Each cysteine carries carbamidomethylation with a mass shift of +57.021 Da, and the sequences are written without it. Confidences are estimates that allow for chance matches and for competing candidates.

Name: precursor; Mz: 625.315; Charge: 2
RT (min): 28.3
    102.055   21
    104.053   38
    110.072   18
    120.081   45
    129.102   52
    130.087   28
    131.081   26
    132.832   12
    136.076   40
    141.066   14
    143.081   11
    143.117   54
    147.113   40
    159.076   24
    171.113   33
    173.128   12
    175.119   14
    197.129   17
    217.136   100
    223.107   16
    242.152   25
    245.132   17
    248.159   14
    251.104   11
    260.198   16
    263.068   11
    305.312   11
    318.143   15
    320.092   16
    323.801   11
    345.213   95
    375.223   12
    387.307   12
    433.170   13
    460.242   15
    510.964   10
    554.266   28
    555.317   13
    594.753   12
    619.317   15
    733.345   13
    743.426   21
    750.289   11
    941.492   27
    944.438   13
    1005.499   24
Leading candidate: MIDM[Oxidation]GILDPTK
ID confidence: firm
Mods: oxidation on M4
Chemical formula: C53H92N12O18S2
Matched intensity: 46%
Bonds covered: 6 of 10
Source protein: Chaperonin GroEL (groL, A0ABD4KMS5)
Location: 488-498
Protein's organism: Vibrio anguillarum
Observed mass: 1248.615 Da
Specificity: one end was not made by the enzyme
Order not fixed by the main ion series: M1-I2, D3-M4, G5-L7
Peak identities: M immonium (104.053), y1-H2O+ (129.102), y1-NH3+ (130.087), y1+ (147.113), a2+ (217.136), b2+ (245.132), y2+ (248.159), int DM[Oxidation]G (320.092), y3+ (345.213), y4+ (460.242), y5-H2O+ (555.317), y7+ (743.426), y9-CH4SO+ (941.492), y9+ (1005.499)

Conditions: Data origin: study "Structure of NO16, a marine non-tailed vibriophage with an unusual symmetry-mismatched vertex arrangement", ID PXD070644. Species in the dataset: Vibrio anguillarum and Elsinorevirus NO16. Cleavage enzyme: trypsin. Mass spectrometer: Orbitrap Exploris 240. Fragmentation method: HCD.